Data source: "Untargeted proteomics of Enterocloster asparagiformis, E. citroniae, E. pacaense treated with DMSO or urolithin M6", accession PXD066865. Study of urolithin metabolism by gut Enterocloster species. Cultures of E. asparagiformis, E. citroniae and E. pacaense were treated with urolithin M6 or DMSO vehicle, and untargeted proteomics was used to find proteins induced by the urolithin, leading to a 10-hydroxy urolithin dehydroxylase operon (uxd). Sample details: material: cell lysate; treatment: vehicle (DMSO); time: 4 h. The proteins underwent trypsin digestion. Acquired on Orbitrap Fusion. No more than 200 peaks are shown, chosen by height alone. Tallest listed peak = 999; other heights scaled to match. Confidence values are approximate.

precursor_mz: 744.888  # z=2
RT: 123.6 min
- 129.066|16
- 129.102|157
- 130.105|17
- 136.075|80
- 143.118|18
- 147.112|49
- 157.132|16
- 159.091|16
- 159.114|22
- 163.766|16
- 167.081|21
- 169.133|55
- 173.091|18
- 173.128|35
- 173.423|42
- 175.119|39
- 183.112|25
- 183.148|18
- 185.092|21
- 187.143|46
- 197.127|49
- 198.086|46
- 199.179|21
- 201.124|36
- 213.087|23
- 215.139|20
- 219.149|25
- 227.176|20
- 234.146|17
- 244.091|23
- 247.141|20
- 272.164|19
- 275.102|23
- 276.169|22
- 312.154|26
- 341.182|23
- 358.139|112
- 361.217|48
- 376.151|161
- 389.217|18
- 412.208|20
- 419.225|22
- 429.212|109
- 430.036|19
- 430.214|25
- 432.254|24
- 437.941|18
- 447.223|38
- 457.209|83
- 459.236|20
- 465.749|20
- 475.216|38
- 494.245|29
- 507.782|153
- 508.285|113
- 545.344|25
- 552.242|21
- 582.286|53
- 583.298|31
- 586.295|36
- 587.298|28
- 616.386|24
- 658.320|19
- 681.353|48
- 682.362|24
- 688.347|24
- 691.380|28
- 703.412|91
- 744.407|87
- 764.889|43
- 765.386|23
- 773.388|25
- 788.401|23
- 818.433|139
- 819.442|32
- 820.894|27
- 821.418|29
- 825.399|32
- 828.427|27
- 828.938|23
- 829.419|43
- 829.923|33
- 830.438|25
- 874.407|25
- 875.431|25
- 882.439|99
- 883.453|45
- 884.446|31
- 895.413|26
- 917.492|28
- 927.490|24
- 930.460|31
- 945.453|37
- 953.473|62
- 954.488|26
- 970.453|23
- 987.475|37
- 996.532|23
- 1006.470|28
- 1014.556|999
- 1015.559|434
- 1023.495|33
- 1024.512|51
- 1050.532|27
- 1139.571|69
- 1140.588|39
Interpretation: [Gln->pyro-Glu]-QYTVPVDSALASVR
P(correct): 99%
Chemical formula: C66H105N17O22; Explained intensity: 53%; Bond coverage: 11 of 13; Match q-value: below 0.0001; Organism: [Clostridium] asparagiforme; Order not shown by the fragments: Q1-Y2, S12-V13
Annotated peaks: 1014.556 y10, 1015.559 y10 iso1, 376.151 b3, 507.782 y10^2+, 818.433 y8, 508.285 y10^2+ iso1, 358.139 b3-H2O, 703.412 y7, 457.209 b4-H2O, 136.075 Y immonium, 169.133 VP-CO internal, 197.127 VP internal, 361.217 y3, 175.119 y1, 447.223 a4, 475.216 b4, 201.124 TV internal, 173.128 TV-CO internal, 819.442 y8 iso1, 917.492 y9, 312.154 PVD internal, 183.112 TV-H2O internal, 545.344 y5, 432.254 y4, 616.386 y6, 996.532 y10-H2O, 275.102 b2